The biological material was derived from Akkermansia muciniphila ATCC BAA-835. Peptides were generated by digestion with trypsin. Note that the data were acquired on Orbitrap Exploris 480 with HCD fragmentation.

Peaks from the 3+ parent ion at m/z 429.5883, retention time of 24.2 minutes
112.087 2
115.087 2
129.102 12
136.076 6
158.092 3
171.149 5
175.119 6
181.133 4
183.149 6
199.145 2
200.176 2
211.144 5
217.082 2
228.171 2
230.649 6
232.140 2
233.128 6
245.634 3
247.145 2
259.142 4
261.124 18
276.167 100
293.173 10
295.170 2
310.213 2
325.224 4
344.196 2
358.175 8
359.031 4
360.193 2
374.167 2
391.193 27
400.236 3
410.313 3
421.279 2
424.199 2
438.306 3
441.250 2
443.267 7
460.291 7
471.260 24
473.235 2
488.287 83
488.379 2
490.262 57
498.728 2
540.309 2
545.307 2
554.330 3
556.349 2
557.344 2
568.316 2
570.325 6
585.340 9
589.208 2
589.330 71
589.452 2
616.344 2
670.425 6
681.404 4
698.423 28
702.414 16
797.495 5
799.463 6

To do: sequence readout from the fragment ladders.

A precursor at m/z 429.5883 with charge 3+ means a neutral mass of 1285.743 Da.

The y-ion series, read from the C-terminus, with a start of 19.018 (water plus a proton):
y1 175.119: +156.101 = R
y2 276.167: +101.048 = T
y3 391.193: +115.026 = D
y4 490.262: +99.069 = V
y5 589.330: +99.068 = V
y6 702.414: +113.084 = L/I
y7 799.463: +97.049 = P
Remainder from the last y ion to MH+: 487.29 = residues left unassigned

b series from the N-terminal end, starting value H+ (1.007):
b2 228.171: +227.164 = perhaps K + V (order unknown)
b3 325.224: +97.053 = P
b4 488.287: +163.063 = Y
b5 585.340: +97.053 = P
b6 698.423: +113.083 = L/I
b7 797.495: +99.072 = V

Partial sequence: [227.164 Da]PYPLVVDTR. I and L are not distinguished.

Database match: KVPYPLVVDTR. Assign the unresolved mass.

227.164 = KV (calculated 227.163)
Total: 1285.739 Da calculated, 1285.743 Da from the precursor.

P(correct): 99%
Annotated peaks:
175.119: y1
276.167: y2
391.193: y3
490.262: y4
245.634: y4(2+)
589.330: y5
295.170: y5(2+)
702.414: y6
799.463: y7
400.236: y7(2+)
228.171: b2
325.224: b3
488.287: b4
585.340: b5
293.173: b5(2+)
698.423: b6
797.495: b7
158.092: y1-NH3
259.142: y2-NH3
374.167: y3-NH3
473.235: y4-NH3
211.144: b2-NH3
471.260: b4-NH3
568.316: b5-NH3
681.404: b6-NH3
200.176: a2
460.291: a4
557.344: a5
670.425: a6
171.149: internal VV-CO
199.145: internal VV
217.082: internal DT
233.128: internal PY-CO
261.124: internal PY
310.213: internal PLV
358.175: internal PYP
360.193: internal VPY
570.325: internal PYPLV
112.087: R-NH3 immonium
136.076: Y immonium